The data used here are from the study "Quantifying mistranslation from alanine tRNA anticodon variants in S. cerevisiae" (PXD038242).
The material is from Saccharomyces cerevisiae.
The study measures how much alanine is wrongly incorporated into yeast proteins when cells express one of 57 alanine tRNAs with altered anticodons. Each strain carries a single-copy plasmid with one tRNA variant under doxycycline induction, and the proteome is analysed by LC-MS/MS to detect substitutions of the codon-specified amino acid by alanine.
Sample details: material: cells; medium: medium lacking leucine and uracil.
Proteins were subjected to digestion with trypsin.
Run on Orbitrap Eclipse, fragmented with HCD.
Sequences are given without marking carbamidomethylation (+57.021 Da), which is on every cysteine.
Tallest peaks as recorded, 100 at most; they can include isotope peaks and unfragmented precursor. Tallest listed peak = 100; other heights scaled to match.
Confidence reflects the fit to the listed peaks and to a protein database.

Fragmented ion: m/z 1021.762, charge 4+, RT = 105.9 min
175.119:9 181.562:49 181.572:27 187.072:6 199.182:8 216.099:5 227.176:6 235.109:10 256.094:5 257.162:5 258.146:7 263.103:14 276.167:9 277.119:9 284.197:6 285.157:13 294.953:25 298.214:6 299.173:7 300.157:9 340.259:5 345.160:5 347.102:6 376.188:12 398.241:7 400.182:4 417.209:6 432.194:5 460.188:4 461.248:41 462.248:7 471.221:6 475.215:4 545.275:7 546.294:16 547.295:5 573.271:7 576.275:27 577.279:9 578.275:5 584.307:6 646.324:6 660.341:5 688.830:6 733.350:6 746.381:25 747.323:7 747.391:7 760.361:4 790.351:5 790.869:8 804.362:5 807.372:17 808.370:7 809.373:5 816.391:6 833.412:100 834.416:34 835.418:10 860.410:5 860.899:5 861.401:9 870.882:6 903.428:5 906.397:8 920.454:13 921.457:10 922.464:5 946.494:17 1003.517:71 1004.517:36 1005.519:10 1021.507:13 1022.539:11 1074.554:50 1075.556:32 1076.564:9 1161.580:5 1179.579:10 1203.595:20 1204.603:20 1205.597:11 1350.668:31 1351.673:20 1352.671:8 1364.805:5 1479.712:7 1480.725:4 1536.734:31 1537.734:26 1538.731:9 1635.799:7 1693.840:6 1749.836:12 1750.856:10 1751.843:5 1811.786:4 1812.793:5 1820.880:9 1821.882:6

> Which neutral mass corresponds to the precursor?
Neutral mass: 4083.019 Da; formula: (m/z − 1.00728) × 4.

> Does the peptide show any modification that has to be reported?
Yes. Mods: acetylation on K4, oxidation on M6 and acetylation on K33.

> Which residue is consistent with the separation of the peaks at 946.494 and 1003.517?
Gap: 57.023 | Match: glycine (G) | Residue mass: 57.021

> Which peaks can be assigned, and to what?
y1: 175.119
internal AD: 187.072
internal IL-CO: 199.182
internal SQ: 216.099
internal IL: 227.176
a2: 235.109
internal K(+42.01)N-CO: 257.162
internal SK(+42.01): 258.146
b2: 263.103
y2: 276.167
internal EF: 277.119
internal IK(+42.01): 284.197
internal K(+42.01)N: 285.157
internal AIL: 298.214
internal IAGG: 299.173
internal ILI: 340.259
internal CAI: 345.160
internal ADC: 347.102
b3: 376.188
internal IK(+42.01)N: 398.241
y7^2+: 417.209
internal K(+42.01)NM(+15.99): 432.194
internal DCAI: 460.188
y4: 461.248
y4 M+1: 462.248
internal K(+42.01)DGQ: 471.221
internal IK(+42.01)NM(+15.99): 545.275
b4: 546.294
b4 M+1: 547.295
y5: 576.275
y5 M+1: 577.279
b5: 660.341
b12-H2O^2+: 688.830
b13^2+: 733.350
y6: 746.381
y6 M+1: 747.391
y14-NH3^2+: 760.361
b6-NH3: 790.351
b14^2+: 790.869
b6: 807.372
b6 M+1: 808.370
b6 M+2: 809.373
y7-NH3: 816.391
y7: 833.412
y7 M+1: 834.416
y7 M+2: 835.418
b15^2+: 870.882
b7-NH3: 903.428
b16^2+: 906.397
b7: 920.454
b7 M+1: 921.457
b7 M+2: 922.464
y8: 946.494
y9: 1003.517
y9 M+1: 1004.517
y9 M+2: 1005.519
y10: 1074.554
y10 M+1: 1075.556
y10 M+2: 1076.564
b10: 1179.579
y11: 1203.595
y11 M+1: 1204.603
y11 M+2: 1205.597
y12: 1350.668
y12 M+1: 1351.673
y12 M+2: 1352.671
y13: 1479.712
y13 M+1: 1480.725
y14: 1536.734
y14 M+1: 1537.734
y14 M+2: 1538.731
y15: 1635.799
y17: 1749.836
b16: 1811.786
b16 M+1: 1812.793
y18: 1820.880
y18 M+1: 1821.882

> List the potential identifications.
DFIK(+42.01)NM(+15.99)ITGTSQADCAILIIAGGVGEFEAGISK(+42.01)DGQTR, 0.90

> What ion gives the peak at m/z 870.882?
m/z 870.882 corresponds to b15^2+, i.e. the first 15 residues (DFIKNMITGTSQADC), charge 2+.